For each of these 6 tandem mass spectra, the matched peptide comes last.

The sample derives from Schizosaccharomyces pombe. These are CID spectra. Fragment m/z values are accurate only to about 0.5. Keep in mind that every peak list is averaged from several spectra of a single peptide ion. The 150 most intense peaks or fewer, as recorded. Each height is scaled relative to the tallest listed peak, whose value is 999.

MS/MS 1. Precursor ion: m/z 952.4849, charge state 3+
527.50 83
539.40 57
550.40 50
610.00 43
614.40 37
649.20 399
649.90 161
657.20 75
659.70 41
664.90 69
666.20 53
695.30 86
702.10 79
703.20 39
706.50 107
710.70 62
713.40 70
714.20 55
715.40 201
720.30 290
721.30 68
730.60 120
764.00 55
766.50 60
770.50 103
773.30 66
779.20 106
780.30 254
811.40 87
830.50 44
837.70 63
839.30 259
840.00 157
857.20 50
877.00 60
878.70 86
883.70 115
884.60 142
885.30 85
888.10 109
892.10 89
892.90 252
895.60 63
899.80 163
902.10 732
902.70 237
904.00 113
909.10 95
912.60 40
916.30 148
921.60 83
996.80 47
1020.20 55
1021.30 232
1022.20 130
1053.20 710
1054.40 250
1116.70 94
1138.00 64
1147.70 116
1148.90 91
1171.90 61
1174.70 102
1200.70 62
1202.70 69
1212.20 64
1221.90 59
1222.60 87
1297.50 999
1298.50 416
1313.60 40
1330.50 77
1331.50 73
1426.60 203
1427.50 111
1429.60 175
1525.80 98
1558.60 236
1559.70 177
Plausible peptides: {"VQHAVGYLTTFLVEPFVPHPPNTEY": "90%"}
Labelled peaks: 720.30 y6, 857.20 y7 +H, 1053.20 y9 +VP, 1297.50 y11 +PF, 649.20 y11++, 1426.60 y12 +E, 1525.80 y13 +V, 1330.50 b12, 1429.60 b13 +V, 715.40 b13++, 1558.60 b14 +E, 780.30 b14++, 902.10 b16++ +PF, 1222.60 b22++, 892.10 b24+++ +TE, 702.10 y6-H2O, 839.30 y7-H2O, 1313.60 b12-NH3, 706.50 b13-H2O++, 721.30 y6 M+1, 1298.50 y11 M+1, 1331.50 b12 M+1, 1427.50 y12 M+1, 1559.70 b14 M+1

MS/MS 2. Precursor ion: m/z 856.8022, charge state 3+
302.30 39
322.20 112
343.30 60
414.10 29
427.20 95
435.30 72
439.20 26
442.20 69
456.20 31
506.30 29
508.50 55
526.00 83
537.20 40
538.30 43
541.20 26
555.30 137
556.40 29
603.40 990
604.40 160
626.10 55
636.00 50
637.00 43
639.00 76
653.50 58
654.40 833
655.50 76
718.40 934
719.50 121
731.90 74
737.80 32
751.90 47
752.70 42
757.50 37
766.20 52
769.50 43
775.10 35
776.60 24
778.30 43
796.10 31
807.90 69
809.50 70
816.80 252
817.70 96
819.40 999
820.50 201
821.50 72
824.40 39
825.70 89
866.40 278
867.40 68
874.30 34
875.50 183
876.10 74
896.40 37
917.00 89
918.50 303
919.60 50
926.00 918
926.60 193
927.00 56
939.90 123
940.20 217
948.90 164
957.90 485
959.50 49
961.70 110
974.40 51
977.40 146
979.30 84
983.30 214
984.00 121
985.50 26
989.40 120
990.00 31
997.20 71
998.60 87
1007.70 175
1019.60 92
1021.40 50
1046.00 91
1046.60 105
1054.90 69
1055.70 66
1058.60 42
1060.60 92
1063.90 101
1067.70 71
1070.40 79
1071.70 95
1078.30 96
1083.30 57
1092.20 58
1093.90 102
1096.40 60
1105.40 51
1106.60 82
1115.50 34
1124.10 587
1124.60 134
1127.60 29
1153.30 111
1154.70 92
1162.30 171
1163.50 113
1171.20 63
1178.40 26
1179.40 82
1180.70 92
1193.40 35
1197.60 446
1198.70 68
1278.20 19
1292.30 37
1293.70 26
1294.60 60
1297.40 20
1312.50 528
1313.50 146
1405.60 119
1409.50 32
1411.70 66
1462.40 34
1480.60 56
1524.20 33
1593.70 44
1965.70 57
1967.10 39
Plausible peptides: {"VQDVLVPLLDAELGSTVTDPAIFR": "99%"}
Labelled peaks: 322.20 y2 +FR, 435.30 y3 +I, 506.30 y4 +A, 603.40 y5 +P, 302.30 y5++, 718.40 y6 +D, 819.40 y7 +T, 918.50 y8 +V, 1019.60 y9 +T, 1106.60 y10 +S, 639.00 y12++ +LG, 957.90 y18++, 1007.70 y19++ +V, 1063.90 y20++ +L, 1171.20 y22++ +DV, 343.30 b3 +VQD, 442.20 b4 +V, 555.30 b5 +L, 654.40 b6 +V, 731.90 b14++, 875.50 b17++ +STV, 926.00 b18++ +T, 984.00 b19++ +D, 1067.70 b21++ +PA, 1124.10 b22++ +I, 1197.60 b23++ +F, 998.60 y19-H2O++, 1162.30 y22-H2O++, 538.30 b5-NH3, 866.40 b17-H2O++, 917.00 b18-H2O++, 1058.60 b21-H2O++, 1405.60 y13 or b13, 556.40 b5 M+1, 604.40 y5 M+1, 655.50 b6 M+1, 719.50 y6 M+1, 820.50 y7 M+1, 919.60 y8 M+1

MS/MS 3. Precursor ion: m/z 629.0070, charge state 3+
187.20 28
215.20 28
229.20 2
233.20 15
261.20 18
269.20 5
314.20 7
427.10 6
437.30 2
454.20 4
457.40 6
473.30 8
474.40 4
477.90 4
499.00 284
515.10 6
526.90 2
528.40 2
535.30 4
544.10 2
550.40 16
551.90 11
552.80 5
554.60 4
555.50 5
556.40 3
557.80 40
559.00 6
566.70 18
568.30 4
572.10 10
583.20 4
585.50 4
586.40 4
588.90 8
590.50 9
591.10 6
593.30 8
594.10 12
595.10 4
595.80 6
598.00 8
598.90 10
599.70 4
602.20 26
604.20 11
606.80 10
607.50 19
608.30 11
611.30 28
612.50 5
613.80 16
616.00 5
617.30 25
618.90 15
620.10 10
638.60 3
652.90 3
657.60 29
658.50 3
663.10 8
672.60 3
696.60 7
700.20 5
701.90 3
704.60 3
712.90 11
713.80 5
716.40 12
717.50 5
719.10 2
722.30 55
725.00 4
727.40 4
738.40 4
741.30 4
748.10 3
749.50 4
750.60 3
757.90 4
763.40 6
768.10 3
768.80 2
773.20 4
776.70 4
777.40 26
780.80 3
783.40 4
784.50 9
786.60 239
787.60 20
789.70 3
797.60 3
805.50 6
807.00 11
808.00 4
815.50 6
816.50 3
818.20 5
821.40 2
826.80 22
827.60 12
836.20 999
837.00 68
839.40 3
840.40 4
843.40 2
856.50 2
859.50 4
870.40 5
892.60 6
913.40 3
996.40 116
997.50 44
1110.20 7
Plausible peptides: {"TLVEETIADHLQFLQK": "90%"}
Labelled peaks: 657.60 y11++, 722.30 y12++ +E, 836.20 y14++ +VE, 557.80 y14+++, 215.20 b2 +TL, 777.40 y13-H2O++, 826.80 y14-H2O++, 187.20 a2, 786.60 y13++ or b7

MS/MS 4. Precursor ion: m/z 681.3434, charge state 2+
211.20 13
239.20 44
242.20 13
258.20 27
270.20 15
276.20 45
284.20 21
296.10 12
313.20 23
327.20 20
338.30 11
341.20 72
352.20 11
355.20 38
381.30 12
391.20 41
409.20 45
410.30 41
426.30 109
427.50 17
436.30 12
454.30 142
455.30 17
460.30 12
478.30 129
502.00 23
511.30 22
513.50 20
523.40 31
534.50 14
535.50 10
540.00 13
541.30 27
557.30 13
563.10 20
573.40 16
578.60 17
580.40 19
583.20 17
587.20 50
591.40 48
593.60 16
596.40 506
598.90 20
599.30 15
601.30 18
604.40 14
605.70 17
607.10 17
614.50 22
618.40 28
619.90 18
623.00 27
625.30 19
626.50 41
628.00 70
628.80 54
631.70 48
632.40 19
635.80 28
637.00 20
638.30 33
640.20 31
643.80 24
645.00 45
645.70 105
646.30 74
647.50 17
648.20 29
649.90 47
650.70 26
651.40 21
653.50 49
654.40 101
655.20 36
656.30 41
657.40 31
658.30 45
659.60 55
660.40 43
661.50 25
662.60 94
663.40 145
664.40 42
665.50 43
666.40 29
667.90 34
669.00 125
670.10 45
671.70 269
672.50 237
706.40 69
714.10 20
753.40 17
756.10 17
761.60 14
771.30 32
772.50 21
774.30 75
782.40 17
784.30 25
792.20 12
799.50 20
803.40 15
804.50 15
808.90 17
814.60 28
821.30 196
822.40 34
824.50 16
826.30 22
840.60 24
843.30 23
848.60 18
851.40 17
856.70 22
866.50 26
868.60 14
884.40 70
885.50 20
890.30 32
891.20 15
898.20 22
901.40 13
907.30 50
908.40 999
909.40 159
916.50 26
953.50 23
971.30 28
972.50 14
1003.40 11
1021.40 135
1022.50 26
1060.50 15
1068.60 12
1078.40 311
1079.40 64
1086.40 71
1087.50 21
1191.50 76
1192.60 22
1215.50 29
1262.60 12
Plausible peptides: {"VALGISDDISDEK": "99%"}
Labelled peaks: 276.20 y2 +EK, 391.20 y3 +D, 478.30 y4 +S, 591.40 y5 +I, 821.30 y7 +DD, 908.40 y8 +S, 1021.40 y9 +I, 1078.40 y10 +G, 1191.50 y11 +L, 596.40 y11++, 284.20 b3 +VAL, 341.20 b4 +G, 454.30 b5 +I, 541.30 b6 +S, 656.30 b7 +D, 771.30 b8 +D, 884.40 b9 +I, 1086.40 b11 +SD, 1215.50 b12 +E, 890.30 y8-H2O, 638.30 b7-H2O, 866.50 b9-H2O, 953.50 b10-H2O, 313.20 a4, 426.30 a5, 455.30 b5 M+1, 822.40 y7 M+1, 885.50 b9 M+1, 891.20 y8-H2O M+1, 909.40 y8 M+1, 1022.50 y9 M+1, 1079.40 y10 M+1, 1087.50 b11 M+1, 1192.60 y11 M+1

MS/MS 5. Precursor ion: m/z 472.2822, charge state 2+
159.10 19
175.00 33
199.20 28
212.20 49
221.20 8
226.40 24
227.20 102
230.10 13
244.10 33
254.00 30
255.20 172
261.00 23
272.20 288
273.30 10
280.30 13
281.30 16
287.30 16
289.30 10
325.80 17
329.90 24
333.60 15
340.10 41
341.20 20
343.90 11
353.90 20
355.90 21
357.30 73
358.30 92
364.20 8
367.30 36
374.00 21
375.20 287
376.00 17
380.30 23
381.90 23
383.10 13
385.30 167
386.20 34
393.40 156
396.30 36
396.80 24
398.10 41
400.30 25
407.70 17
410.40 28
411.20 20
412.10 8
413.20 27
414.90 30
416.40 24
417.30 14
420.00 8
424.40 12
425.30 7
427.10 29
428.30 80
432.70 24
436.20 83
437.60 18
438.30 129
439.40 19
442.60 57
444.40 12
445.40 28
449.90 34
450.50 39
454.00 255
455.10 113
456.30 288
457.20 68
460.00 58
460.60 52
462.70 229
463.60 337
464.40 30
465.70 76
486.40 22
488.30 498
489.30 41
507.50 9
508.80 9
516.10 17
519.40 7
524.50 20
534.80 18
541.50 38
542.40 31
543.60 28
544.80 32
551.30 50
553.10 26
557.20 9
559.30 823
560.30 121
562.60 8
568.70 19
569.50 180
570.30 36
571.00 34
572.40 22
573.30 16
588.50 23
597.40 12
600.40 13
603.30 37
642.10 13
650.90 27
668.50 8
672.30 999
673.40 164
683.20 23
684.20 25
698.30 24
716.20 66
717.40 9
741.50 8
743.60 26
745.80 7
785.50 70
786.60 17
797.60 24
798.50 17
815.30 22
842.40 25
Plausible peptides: {"TGILAINNK": "99%"}
Labelled peaks: 375.20 y3 +NNK, 488.30 y4 +I, 559.30 y5 +A, 672.30 y6 +L, 785.50 y7 +I, 393.40 y7++, 272.20 b3 +TGI, 385.30 b4 +L, 456.30 b5 +A, 569.50 b6 +I, 367.30 b4-H2O, 438.30 b5-H2O, 428.30 a5, 463.60 precursor-H2O++, 386.20 b4 M+1, 439.40 b5-H2O M+1, 457.20 b5 M+1, 489.30 y4 M+1, 560.30 y5 M+1, 673.40 y6 M+1, 786.60 y7 M+1

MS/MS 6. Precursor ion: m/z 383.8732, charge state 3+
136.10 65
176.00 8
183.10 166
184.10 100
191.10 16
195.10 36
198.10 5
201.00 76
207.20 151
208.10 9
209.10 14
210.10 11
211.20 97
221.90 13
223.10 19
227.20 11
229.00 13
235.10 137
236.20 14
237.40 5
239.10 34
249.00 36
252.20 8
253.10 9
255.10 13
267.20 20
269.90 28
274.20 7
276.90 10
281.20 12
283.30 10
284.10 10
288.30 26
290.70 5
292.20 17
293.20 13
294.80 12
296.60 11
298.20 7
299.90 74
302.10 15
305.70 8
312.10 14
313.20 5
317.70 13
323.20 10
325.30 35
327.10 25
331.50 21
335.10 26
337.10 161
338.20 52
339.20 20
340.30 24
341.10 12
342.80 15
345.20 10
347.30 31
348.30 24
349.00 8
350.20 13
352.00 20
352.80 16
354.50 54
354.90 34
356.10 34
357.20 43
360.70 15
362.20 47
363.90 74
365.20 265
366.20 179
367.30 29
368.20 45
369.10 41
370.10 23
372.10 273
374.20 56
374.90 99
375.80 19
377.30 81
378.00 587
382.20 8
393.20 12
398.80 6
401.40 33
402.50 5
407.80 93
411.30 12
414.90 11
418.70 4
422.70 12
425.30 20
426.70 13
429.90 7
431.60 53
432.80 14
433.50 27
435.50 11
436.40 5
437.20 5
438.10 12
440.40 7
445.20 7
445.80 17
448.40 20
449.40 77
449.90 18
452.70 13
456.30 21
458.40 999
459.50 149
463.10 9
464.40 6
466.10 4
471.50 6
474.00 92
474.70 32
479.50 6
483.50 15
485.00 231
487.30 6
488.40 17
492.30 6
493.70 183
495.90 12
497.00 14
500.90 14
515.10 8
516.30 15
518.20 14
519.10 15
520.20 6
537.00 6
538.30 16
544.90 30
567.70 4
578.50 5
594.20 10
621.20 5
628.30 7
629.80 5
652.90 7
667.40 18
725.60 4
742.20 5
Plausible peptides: {"YATFEHLIR": "99%"}
Labelled peaks: 288.30 y2 +IR, 401.40 y3 +L, 407.80 y6++ +FEH, 458.40 y7++ +T, 493.70 y8++ +A, 235.10 b2 +YA, 485.00 y8-H2O++, 207.20 a2, 378.00 precursor-H2O+++, 402.50 y3 M+1